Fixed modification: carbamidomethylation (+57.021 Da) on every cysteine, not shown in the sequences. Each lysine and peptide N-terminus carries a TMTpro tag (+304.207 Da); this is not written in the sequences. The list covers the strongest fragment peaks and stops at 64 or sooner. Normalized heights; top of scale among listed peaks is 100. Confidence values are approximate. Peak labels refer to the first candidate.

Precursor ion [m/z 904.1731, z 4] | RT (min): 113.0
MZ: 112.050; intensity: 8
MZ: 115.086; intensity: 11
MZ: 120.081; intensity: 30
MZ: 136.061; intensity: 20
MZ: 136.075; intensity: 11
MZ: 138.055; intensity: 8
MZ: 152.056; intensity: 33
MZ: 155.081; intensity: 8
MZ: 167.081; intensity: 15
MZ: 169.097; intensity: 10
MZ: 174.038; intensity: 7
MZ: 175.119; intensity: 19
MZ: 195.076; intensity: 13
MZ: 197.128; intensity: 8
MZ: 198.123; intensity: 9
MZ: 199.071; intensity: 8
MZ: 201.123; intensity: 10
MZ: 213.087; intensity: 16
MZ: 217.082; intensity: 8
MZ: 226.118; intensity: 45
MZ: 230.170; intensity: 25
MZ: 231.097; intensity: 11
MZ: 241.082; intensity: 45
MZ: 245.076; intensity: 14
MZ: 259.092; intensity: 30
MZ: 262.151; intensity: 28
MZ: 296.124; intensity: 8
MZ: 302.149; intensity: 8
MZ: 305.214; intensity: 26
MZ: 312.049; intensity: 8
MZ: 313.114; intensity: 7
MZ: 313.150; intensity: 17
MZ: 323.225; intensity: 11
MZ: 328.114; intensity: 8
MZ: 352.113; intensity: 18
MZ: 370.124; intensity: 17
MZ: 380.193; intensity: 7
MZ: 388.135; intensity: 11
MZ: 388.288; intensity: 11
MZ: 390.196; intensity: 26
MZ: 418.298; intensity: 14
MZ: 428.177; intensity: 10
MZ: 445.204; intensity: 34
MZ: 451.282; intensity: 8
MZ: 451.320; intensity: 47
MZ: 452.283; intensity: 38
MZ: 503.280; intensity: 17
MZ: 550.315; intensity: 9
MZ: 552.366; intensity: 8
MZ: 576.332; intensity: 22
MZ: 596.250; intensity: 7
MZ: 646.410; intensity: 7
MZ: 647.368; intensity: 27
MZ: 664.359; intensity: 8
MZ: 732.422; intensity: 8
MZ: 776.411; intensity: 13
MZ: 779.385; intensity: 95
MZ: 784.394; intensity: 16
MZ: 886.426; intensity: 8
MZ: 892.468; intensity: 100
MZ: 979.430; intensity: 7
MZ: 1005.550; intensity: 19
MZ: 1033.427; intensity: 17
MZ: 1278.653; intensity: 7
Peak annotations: immonium F at 120.08 | whole tag at 305.21 | internal PQS at 313.15 | internal PPGQ at 380.19 | y4-NH3 at 428.18 | y4 at 445.20 | a2 at 451.28 | b3 at 550.32 | b4 at 664.36 | b5 at 779.39 | b6 at 892.47 | b7 at 1005.55 | b10 at 1278.65
Match: SSANDLLASDIFASEPPGQM(+15.99)S(+79.97)PTGQPAVPQSN (very low); else SSANDLLASDIFASEPP(+15.99)GQMS(+79.97)PTGQPAVPQSN (very low)
The doubt is over which residue is modified.
Measured neutral mass: 3612.663 Da

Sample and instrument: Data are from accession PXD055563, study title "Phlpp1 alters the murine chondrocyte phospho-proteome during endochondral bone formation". The sample material stems from Mus musculus. Digestion enzyme: trypsin. Analysis was carried out on Orbitrap Fusion Lumos.